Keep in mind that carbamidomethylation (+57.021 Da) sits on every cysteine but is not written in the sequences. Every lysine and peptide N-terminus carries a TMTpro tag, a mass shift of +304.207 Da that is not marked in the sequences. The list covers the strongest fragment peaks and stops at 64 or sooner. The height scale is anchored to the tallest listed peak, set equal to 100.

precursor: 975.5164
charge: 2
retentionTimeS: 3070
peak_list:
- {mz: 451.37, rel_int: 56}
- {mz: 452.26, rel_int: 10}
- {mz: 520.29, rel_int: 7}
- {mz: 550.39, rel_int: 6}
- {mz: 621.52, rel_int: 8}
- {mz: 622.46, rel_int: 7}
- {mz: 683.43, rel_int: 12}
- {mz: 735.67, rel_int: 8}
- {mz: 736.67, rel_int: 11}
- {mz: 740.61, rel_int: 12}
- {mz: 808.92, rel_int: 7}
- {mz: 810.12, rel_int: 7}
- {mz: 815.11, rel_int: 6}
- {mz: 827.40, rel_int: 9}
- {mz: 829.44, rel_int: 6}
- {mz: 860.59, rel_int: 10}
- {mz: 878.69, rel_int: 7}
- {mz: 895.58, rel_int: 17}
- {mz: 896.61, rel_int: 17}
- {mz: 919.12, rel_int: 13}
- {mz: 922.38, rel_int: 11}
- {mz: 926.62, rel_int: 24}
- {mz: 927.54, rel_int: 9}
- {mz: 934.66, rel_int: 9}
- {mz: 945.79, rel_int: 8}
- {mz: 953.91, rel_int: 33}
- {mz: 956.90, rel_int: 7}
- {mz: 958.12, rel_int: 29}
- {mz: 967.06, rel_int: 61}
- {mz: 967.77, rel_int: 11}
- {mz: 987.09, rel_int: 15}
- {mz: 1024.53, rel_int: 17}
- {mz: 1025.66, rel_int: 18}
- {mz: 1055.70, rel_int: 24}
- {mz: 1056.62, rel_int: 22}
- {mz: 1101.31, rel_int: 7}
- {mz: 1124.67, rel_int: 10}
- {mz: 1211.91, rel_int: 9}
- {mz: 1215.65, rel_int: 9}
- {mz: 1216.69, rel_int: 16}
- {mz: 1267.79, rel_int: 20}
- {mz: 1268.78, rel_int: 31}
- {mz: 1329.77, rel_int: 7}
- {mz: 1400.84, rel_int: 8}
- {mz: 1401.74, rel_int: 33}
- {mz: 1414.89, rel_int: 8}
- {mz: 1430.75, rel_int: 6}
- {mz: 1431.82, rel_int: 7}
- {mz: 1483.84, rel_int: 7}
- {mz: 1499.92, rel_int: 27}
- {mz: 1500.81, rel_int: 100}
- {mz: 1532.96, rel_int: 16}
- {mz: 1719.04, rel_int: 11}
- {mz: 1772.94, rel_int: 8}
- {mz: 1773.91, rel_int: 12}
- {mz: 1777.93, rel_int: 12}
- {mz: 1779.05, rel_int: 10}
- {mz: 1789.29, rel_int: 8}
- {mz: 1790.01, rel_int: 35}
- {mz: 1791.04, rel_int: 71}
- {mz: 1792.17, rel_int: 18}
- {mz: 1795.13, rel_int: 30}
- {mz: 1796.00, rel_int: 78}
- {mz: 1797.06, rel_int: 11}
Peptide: NTYGSVECNAVK
Match confidence: 99%
Mods: only the fixed ones | From protein: Peptidase M4 family protein (DEJ46_27635, A0A5P2AWI7) | Species: Streptomyces venezuelae | Measured neutral mass: 1949.018 Da
Annotation: y1+ = 451.37; y2+ = 550.39; y3+ = 621.52; y4+ = 735.67; y5+ = 895.58; y6+ = 1024.53; y9+ = 1267.79; y10+ = 1430.75; b2+ = 520.29; b3+ = 683.43; b4+ = 740.61; b5+ = 827.40; b6+ = 926.62; b7+ = 1055.70; b8+ = 1215.65; b9+ = 1329.77; b10+ = 1400.84; b11+ = 1499.92; y5-NH3+ = 878.69; y1+ M+1 = 452.26; b6+ M+1 = 927.54

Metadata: Sample: Streptomyces venezuelae. Conditions of this sample: strain: NRRL B-65442; material: mycelium from agar colonies; time: 5 days; mixed channels: wild type and mtrA deletion, each on MYM agar and R2YE agar; genome: NZ_CP018074.1. The digesting enzyme was trypsin. Acquisition details: instrument Orbitrap Eclipse, fragmentation CID. The fragment scans are low resolution (about ±0.5 m/z).